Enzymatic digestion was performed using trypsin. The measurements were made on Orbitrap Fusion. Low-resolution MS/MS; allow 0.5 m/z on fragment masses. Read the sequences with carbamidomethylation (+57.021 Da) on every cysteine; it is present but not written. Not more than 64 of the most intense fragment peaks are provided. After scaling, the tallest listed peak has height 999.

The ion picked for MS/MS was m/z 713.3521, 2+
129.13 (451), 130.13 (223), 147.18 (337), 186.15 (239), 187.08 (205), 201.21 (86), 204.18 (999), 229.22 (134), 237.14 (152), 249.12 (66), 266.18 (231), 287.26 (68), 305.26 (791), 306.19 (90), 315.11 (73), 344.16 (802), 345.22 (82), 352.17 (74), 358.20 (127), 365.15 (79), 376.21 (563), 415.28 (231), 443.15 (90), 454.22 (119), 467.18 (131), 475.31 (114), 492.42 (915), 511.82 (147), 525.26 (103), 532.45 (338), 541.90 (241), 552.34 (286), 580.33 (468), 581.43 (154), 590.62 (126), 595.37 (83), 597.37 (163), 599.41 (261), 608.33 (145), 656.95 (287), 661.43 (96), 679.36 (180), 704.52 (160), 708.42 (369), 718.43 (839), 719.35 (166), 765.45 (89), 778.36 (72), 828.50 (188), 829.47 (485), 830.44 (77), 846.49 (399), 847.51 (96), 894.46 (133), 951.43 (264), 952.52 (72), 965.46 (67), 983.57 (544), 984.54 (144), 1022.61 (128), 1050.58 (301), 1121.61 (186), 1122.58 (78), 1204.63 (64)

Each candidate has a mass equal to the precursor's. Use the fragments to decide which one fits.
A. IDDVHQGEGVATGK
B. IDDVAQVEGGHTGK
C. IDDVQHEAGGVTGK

A
Matched b and y ions stand at 25 for A, 13 for B and 18 for C.

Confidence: very strong, 99%
Identified fragments: 129.13 [y_1-H2O], 147.18 [y_1], 186.15 [y_2-H2O], 201.21 [a_2], 204.18 [y_2], 229.22 [b_2], 287.26 [y_3-H2O], 305.26 [y_3], 344.16 [b_3], 358.20 [y_4-H2O], 376.21 [y_4], 415.28 [a_4], 443.15 [b_4], 475.31 [y_5], 492.42 [y_10++], 532.45 [y_6], 541.90 [y_11++], 552.34 [a_5], 580.33 [b_5], 581.43 [b_5 isotope], 599.41 [y_12++], 656.95 [y_13++], 661.43 [y_7], 704.52 [precursor-H2O++], 708.42 [b_6], 718.43 [y_8], 719.35 [y_8 isotope], 765.45 [b_7], 828.50 [y_9-H2O], 829.47 [y_9-NH3], 830.44 [y_9-NH3 isotope], 846.49 [y_9], 847.51 [y_9 isotope], 894.46 [b_8], 951.43 [b_9], 952.52 [b_9 isotope], 965.46 [y_10-H2O], 983.57 [y_10], 984.54 [y_10 isotope], 1050.58 [b_10], 1121.61 [b_11], 1122.58 [b_11 isotope], 1204.63 [b_12-H2O]